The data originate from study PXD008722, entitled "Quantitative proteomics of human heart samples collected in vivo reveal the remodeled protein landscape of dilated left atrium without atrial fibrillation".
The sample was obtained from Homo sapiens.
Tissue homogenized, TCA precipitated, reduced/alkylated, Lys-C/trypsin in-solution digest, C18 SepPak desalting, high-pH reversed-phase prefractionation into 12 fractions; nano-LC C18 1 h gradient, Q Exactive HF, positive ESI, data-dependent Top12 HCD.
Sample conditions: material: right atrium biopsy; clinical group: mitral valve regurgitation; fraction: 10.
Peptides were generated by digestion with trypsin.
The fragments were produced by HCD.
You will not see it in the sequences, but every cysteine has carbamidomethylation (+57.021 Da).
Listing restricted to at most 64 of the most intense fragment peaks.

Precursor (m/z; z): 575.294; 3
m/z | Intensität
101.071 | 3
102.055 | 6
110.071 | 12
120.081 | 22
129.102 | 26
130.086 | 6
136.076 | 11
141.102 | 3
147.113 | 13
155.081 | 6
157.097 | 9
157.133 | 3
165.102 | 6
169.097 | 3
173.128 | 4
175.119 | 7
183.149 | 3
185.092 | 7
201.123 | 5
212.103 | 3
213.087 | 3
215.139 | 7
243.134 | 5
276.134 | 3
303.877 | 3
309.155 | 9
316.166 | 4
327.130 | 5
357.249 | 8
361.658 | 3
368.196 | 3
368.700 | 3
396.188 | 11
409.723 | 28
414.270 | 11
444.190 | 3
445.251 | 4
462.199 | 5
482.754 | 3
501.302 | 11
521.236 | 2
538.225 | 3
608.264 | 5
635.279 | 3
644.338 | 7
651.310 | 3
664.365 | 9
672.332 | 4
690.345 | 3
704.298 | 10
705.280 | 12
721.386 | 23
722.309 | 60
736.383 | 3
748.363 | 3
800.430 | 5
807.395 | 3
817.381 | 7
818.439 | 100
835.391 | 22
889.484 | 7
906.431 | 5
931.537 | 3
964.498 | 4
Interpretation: SPPNPDNIAPGYSGPLK
Confidence: 99%
Could also be: none found
Molecular formula: C77H118N20O25
Calculated mass: 1722.8577 Da
Matched intensity: 77%
Backbone bonds with an ion: 12 of 16
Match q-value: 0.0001
Source protein: Myozenin-2 (MYOZ2, Q9NPC6)
Taxon: Homo sapiens
Order not fixed by the main ion series: S1-P2, P3-N4, P5-D6, P15-L16
Explained peaks: y8 (818.44), b7 (722.31), y8++ (409.72), y1-H2O (129.10), y7 (721.39), b8 (835.39), y1 (147.11), b7-NH3 (705.28), y4 (414.27), y5 (501.30), imm. Y (136.08), b4 (396.19), b7-H2O (704.30), y6 (664.37), a2 (157.10), internal PPN (309.16), y3 (357.25), b2 (185.09), y9 (889.48), b8-H2O (817.38), y1-NH3 (130.09), internal PG (155.08), internal NPD (327.13), b9 (906.43), y8-H2O (800.43), b6 (608.26), internal PGYSG (462.20), internal PD (213.09), a8 (807.40), internal PN (212.10), internal PNPDNI (651.31), internal PNPDN (538.23), internal PPNPDN (635.28), internal AP (169.10), internal AP-CO (141.10), internal PPNPD (521.24)